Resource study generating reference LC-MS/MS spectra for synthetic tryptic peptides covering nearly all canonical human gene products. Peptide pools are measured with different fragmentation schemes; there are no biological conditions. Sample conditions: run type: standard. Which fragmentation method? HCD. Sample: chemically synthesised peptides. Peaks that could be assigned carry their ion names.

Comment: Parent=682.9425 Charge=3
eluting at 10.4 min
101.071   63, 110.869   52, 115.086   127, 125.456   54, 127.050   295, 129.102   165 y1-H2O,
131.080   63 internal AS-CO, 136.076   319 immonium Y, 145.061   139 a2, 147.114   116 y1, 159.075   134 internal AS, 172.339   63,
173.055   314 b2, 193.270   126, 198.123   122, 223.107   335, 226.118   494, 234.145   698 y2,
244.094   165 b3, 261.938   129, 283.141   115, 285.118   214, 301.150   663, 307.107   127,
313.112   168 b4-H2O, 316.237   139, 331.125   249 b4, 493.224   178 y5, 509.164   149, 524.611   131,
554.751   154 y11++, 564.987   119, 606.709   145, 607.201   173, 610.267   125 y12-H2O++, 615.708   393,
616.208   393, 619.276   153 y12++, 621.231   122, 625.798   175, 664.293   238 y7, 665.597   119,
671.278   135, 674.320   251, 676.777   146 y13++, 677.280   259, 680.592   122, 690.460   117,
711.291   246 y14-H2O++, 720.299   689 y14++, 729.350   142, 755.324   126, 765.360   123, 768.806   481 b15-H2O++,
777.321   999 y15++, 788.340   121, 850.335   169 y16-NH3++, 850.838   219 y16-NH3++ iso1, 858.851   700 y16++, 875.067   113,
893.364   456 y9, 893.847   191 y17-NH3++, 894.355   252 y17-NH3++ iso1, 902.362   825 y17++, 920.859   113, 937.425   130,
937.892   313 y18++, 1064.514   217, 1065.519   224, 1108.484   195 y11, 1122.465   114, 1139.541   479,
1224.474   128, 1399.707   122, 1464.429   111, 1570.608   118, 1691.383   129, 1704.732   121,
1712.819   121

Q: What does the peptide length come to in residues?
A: 20 amino acid residues.

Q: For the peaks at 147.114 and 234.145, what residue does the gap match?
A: gap=87.031; residue=serine (S); residue mass=87.032

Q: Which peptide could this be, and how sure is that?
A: GDASYNSDESKDNGNGSDSK
Posterior probability: 0.99
Close rivals: -

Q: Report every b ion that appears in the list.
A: b2, b3 and b4.

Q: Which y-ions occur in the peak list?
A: y1, y2, y5, y7, y9, y11, y12, y13, y14, y15, y16, y17 and y18.

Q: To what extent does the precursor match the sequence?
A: The mass error is +0.5 ppm, as the calculated m/z is 682.9421.